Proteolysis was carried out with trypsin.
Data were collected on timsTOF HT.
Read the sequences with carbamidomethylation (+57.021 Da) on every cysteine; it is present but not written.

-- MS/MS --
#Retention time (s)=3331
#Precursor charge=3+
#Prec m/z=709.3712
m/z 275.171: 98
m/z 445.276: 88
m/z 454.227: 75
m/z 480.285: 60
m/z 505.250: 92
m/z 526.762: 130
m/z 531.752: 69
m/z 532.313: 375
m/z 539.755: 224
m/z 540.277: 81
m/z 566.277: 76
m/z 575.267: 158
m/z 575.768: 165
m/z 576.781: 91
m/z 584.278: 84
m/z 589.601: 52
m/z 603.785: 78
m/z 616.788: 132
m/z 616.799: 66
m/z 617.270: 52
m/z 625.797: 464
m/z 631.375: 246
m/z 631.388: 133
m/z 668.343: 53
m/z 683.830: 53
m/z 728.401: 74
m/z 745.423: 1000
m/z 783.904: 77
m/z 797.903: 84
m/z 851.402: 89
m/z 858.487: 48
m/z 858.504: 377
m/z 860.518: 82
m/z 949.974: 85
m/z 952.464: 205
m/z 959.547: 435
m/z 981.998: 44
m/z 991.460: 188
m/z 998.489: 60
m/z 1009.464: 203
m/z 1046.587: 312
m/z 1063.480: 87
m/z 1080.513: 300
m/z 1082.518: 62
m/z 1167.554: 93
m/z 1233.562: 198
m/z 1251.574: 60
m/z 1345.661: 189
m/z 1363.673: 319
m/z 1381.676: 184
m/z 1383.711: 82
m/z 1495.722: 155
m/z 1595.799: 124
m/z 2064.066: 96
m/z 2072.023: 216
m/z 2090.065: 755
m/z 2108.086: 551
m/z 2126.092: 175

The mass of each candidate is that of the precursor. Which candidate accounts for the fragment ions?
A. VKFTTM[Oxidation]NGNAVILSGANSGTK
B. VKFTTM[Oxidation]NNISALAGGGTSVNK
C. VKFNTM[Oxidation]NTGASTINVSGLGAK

C, peptide VKFNTM[Oxidation]NTGASTINVSGLGAK. b and y ions matched: 5 for A, 3 for B and 20 for C.

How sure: near certain, 99%
Peak labels: [(275.17, "y3"), (445.28, "y5"), (480.29, "y10^2+"), (505.25, "b9^2+"), (531.75, "b10-18^2+"), (532.31, "y6"), (575.27, "b11-18^2+"), (575.77, "b11-17^2+"), (584.28, "b11^2+"), (625.80, "b12-18^2+"), (631.38, "y7"), (728.40, "y8-17"), (745.42, "y8"), (797.90, "b15^2+"), (851.40, "b7"), (858.50, "y9"), (949.97, "y19^2+"), (952.46, "b8"), (959.55, "y10"), (982.00, "b20-17^2+"), (991.46, "b9-18"), (1009.46, "b9"), (1046.59, "y11"), (1063.48, "b10-17"), (1080.51, "b10"), (1167.55, "b11"), (1251.57, "b12-17"), (1363.67, "b13-18"), (1381.68, "b13"), (1495.72, "b14"), (2126.09, "parent")]